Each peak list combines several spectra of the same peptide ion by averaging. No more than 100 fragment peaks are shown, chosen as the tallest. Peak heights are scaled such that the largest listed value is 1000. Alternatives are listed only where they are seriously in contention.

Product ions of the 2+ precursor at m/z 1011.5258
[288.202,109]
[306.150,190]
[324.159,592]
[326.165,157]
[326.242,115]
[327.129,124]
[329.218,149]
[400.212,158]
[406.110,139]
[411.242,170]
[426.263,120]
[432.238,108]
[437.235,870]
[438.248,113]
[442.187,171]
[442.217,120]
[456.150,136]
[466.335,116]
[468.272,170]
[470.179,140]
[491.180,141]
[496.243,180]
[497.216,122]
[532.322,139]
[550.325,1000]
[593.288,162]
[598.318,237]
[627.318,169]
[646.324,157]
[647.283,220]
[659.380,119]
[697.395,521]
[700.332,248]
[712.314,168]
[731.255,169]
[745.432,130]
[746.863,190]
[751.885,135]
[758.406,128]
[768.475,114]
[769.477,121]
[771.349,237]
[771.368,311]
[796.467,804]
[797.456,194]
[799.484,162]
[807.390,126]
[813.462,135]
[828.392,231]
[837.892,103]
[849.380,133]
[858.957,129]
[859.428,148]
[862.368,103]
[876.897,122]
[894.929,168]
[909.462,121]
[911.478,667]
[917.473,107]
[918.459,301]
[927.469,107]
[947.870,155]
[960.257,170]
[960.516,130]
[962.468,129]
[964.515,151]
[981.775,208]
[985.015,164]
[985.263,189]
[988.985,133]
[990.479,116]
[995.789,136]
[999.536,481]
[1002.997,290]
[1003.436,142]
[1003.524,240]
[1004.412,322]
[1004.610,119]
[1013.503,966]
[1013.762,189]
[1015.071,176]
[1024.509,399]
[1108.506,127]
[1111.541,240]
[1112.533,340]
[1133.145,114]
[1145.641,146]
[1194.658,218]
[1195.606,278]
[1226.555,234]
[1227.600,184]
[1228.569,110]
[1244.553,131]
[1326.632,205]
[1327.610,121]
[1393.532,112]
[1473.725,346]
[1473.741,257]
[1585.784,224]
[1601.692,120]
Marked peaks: 306.150 (b3-H2O); 324.159 (b3); 437.235 (b4); 496.243 (y4); 532.322 (b5-H2O); 550.325 (b5); 697.395 (b6); 700.332 (y6); 768.475 (a7); 771.368 (y7); 796.467 (b7); 807.390 (b16²⁺); 828.392 (y8); 909.462 (y9-H2O); 911.478 (b8); 918.459 (y17²⁺); 927.469 (y9); 1002.997 (p-NH3²⁺); 1024.509 (y10); 1111.541 (y11); 1194.658 (b11); 1226.555 (y12); 1585.784 (y15)
Best hit: VSHILFVDSPVGAGFSFSR, probability 0.99
Modified residues: none; Molecular formula: C94H140N24O26; Bond coverage: 14 of 18

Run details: Species of origin: Zea mays. MS/MS fragmentation: CID.